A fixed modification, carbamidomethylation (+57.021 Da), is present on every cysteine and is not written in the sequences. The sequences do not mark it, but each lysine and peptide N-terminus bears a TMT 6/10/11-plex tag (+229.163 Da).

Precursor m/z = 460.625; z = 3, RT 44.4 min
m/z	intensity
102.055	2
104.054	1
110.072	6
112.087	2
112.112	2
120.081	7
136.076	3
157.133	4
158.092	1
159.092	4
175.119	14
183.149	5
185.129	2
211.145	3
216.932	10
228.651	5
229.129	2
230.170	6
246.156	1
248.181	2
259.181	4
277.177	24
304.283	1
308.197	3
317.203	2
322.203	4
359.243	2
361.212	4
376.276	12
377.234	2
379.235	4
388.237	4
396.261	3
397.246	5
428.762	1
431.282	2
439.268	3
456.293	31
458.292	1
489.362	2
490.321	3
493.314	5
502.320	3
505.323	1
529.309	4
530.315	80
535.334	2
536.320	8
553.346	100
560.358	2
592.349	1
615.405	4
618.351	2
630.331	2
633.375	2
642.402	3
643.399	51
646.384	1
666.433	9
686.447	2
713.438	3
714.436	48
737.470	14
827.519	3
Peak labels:
mz,ion
553.346,y5
530.315,b4
643.399,b5
714.436,b6
456.293,y4
277.177,y5(2+)
175.119,y1
737.470,y7
666.433,y6
536.320,y5-NH3
230.170,tag ion
228.651,y4(2+)
183.149,int(LP-CO)
615.405,a5
379.235,int(ALPP)
388.237,b2
157.133,int(AI-CO)
439.268,y4-NH3
502.320,a4
308.197,int(LPP)
827.519,b7
211.145,int(LP)
317.203,b1
185.129,int(AI)
431.282,a3
359.243,y3
229.129,y2-NH3
112.087,Imm-R-NH3
246.156,y2
158.092,y1-NH3
Rank 1: SAAAIALPPIAR [99%]
Mods: only the fixed ones
Chemical formula: C60[13C]4H111N16[15N]O16
Theoretical neutral mass: 1378.8499 Da
Cleavages seen: 10 of 11
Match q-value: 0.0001
Protein's organism: Rattus norvegicus
Observed mass: 1378.853 Da
Order not fixed by the main ion series: none

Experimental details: Sample species: Rattus norvegicus. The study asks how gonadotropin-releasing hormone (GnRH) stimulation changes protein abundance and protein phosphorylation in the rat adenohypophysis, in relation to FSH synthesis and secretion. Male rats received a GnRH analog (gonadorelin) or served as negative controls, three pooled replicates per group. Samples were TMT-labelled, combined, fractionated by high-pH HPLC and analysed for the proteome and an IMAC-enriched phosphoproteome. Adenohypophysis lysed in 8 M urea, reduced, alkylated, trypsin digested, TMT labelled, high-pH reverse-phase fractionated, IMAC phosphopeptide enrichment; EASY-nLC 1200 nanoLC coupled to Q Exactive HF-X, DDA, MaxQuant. Sample details: material: adenohypophysis; multiplexed conditions: negative control and GnRH (gonadorelin) treated. The proteins had been digested by trypsin. The fragments were produced by HCD.